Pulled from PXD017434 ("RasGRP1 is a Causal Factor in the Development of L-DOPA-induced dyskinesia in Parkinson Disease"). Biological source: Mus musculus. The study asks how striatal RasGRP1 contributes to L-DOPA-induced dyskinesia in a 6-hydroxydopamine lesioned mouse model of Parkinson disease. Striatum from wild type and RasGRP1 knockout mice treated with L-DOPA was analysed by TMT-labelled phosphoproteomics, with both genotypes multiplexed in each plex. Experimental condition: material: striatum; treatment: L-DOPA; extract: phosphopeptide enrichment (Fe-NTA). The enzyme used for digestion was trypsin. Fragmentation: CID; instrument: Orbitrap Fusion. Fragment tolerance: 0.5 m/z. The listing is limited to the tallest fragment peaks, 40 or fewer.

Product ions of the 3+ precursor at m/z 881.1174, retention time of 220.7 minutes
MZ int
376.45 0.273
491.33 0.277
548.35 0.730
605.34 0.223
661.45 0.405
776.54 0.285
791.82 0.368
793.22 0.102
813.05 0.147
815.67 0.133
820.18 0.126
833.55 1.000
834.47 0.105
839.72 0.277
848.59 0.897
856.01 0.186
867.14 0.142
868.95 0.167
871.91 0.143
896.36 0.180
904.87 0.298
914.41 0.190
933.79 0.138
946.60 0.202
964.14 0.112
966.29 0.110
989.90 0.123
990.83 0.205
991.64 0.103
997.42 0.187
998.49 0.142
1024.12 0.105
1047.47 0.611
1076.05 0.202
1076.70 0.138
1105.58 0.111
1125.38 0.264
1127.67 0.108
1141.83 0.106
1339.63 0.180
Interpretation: (tmt)-SSSS(ph)PELQTLQDILGDLGDK(tmt) (0.40); else (tmt)-SSS(ph)SPELQTLQDILGDLGDK(tmt) (0.25); else (tmt)-SS(ph)SSPELQTLQDILGDLGDK(tmt) (0.20); else (tmt)-S(ph)SSSPELQTLQDILGDLGDK(tmt) (0.10)
The doubt is over which residue is modified.
Protein match: Tuberin (Tsc2, Q61037) | Species: Mus musculus | Measured neutral mass: 2640.330 Da
Peak identities (top candidate): 833.55 = y6, 548.35 = y3, 1047.47 = b17(2+), 661.45 = y4, 791.82 = b12(2+), 904.87 = b14(2+), 776.54 = y5, 491.33 = y2 or b3, 376.45 = y1, 946.60 = y7, 1076.05 = y17(2+) or b18(2+), 997.42 = b7, 856.01 = b14-H3PO4(2+), 1339.63 = b10, 998.49 = b7 iso1, 933.79 = b15(2+), 834.47 = y6 iso1